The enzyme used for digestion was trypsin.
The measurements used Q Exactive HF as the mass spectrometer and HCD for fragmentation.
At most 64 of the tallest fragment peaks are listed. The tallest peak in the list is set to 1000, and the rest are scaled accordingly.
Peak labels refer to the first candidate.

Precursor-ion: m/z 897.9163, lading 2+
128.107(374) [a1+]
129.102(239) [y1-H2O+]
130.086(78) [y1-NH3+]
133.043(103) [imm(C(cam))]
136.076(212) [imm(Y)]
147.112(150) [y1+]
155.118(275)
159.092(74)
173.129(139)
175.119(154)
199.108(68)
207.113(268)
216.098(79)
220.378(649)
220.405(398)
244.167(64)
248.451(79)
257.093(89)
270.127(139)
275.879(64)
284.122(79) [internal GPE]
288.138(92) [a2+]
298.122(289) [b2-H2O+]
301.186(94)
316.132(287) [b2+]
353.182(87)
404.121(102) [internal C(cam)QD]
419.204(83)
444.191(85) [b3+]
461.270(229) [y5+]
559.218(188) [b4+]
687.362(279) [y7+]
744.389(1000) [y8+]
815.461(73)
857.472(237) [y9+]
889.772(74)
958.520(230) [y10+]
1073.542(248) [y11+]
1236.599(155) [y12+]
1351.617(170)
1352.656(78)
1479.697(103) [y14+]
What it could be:
- (ac)-LC(cam)QDYDTIGPEGGSLK (0.85)
- something unlisted (0.15)
Chemical formula: C76H119N19O29S; Calculated mass: 1793.8142 Da; Explained intensity: 60%; Backbone bonds with an ion: 10 of 15; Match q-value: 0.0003